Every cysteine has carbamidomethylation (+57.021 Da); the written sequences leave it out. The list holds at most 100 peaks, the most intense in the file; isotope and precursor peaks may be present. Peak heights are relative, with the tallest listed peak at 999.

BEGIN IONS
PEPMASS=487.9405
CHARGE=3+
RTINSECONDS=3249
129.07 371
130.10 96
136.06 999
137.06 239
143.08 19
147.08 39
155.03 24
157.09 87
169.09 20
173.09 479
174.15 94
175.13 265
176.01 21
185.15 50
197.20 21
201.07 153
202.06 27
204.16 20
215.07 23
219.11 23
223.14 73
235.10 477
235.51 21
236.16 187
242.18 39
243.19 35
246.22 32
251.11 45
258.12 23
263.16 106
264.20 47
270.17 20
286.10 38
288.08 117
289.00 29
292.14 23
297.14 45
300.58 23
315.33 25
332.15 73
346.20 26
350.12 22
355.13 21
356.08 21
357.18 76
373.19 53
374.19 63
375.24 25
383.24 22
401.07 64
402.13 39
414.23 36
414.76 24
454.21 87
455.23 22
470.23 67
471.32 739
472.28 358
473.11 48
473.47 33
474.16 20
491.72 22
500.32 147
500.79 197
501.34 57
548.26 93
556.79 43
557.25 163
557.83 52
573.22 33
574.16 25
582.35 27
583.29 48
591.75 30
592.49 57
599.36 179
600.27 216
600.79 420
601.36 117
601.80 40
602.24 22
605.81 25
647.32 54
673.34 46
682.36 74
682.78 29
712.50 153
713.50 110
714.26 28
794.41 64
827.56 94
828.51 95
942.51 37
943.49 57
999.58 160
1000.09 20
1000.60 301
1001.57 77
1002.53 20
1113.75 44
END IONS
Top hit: VYSLGDDLKPAKR
Posterior probability: 99%
Chemical formula: C65H108N18O20 | Calculated mass: 1460.7987 Da | Intensity explained: 44% | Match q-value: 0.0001 | Observed mass: 1460.800 Da
Peak assignments:
136.06  imm Y
471.32  y4
235.10  a2
600.79  y11(2+)
175.13  y1
599.36  y5
557.25  y10(2+)
999.58  y9
712.50  y6
500.32  y9(2+)
263.16  b2
827.56  y7
454.21  y4-17
157.09  y1-18
332.15  b3-18
374.19  y3
942.51  y8
414.23  y7(2+)
582.35  y5-17
455.23  y4-17 iso1
350.12  b3

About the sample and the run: Sample from Mus musculus. The digestion used trypsin. Fragment tolerance: 0.5 m/z.